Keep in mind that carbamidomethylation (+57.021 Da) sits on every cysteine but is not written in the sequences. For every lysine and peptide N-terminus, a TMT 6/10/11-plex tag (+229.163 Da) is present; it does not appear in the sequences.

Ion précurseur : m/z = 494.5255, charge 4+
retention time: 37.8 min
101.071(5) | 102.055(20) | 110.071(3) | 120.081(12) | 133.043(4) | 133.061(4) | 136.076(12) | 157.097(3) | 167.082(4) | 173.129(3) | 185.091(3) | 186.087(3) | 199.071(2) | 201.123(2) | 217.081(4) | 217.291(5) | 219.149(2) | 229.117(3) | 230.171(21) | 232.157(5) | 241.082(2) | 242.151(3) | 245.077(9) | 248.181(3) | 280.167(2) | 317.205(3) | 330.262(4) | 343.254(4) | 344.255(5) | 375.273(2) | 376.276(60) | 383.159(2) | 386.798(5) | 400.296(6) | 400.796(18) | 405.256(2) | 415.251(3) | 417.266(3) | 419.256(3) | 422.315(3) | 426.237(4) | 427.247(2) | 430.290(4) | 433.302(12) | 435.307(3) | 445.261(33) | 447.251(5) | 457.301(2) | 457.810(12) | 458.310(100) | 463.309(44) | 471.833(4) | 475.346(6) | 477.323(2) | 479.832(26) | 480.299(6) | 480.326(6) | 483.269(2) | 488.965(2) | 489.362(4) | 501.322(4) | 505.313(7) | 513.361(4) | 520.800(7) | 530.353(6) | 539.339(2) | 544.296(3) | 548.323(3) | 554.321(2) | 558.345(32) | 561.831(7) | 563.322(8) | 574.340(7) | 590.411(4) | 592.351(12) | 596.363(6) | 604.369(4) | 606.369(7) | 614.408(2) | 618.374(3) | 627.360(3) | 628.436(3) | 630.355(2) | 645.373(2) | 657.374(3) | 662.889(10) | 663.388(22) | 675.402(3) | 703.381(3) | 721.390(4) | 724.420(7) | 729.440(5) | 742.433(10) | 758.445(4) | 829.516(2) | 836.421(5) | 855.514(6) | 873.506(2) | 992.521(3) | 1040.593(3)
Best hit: SQLPSLQGVDEESK
Reliability: near certain
Elemental formula: C79[13C]8H145N19[15N]2O30; Mass error: +2.7 ppm; Intensity explained: 38%; Cleavages seen: 11 of 13; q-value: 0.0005; Source protein: Prolactin (Prl, P01237); Organism: Rattus norvegicus; Precursor neutral mass: 1974.073 Da
Assignments:
ion	m/z
y_1	376.276
y_2	463.309
b_2	445.261
b_3	558.345
cleaved tag	230.171
E immonium	102.055
y_3	592.351
b_5	742.433
y_3-H2O	574.340
b_5-H2O	724.420
a_3	530.353
b_6	855.514
y_5	836.421
y_2++	232.157
Q immonium	101.071
y_4	721.390
internal QLPS	426.237
b_1	317.205
a_2	417.266
b_8	1040.593
y_4-H2O	703.381
b_2-H2O	427.247

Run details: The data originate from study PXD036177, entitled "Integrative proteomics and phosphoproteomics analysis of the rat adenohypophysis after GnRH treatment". The sample is from Rattus norvegicus. Recorded for this sample: material: adenohypophysis; multiplexed conditions: negative control and GnRH (gonadorelin) treated. The proteins underwent trypsin digestion. The peptide ions were fragmented by HCD; the mass spectrometer was Q Exactive HF.